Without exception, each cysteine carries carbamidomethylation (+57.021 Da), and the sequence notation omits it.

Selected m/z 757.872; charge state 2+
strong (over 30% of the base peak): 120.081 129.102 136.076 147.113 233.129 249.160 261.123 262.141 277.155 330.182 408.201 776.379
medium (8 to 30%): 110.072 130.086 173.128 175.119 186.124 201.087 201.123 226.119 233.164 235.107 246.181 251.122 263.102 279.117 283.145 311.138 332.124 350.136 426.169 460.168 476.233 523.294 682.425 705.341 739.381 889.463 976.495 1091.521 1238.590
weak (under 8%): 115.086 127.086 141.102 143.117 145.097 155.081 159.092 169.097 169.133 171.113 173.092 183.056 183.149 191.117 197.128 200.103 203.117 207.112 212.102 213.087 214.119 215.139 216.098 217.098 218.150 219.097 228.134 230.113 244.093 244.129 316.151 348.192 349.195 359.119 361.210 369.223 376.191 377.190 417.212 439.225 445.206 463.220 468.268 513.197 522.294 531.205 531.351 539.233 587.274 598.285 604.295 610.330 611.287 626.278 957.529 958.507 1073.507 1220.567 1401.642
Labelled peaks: 136.076 = Y immonium | 249.160 = a2+ | 120.081 = F immonium | 277.155 = b2+ | 147.113 = y1+ | 776.379 = y7+ | 129.102 = y1-H2O+ | 1238.590 = y11+ | 705.341 = y6+ | 173.128 = internal SL-CO | 976.495 = y9+ | 283.145 = internal YF-CO | 1091.521 = y10+ | 201.123 = internal SL | 130.086 = y1-NH3+ | 235.107 = internal FD-CO | 246.181 = y2+ | 263.102 = internal FD | 350.136 = internal FDS | 889.463 = y8+ | 460.168 = internal TQDD | 332.124 = internal FDS-H2O | 311.138 = internal YF | 476.233 = y4+ | 426.169 = internal YFD | 463.220 = internal FDSL | 604.295 = y5+ | 155.081 = internal AT-H2O | 361.210 = y3+ | 230.113 = internal TQ | 173.092 = internal AT | 513.197 = internal YFDS | 316.151 = internal DSL | 359.119 = internal QDD | 244.093 = internal QD | 611.287 = y11-NH3++ | 216.098 = internal QD-CO | 145.097 = internal AT-CO | 598.285 = a5+ | 1401.642 = y12+ | 626.278 = b5+ | 212.102 = internal TQ-H2O | 1073.507 = y10-H2O+
Suggested sequence: IYFDSLATQDDVK (high)
Modified residues: none; Elemental formula: C68H103N15O24; Share of listed intensity explained: 57%; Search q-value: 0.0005

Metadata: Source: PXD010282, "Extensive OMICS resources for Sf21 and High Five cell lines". Species in the dataset: Spodoptera frugiperda and Trichoplusia ni. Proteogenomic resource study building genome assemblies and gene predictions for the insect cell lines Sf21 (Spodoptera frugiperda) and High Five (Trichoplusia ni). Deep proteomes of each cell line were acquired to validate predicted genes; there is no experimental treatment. The sample: strain: Sf21; material: cells; extract: tryptic peptides, high pH reversed-phase prefractionated; method: MaxQuant Andromeda peak list, HCD FTMS. Digestion protease: trypsin. The peak lists were processed by MaxQuant, which moves fragments of known charge to their 1+ m/z.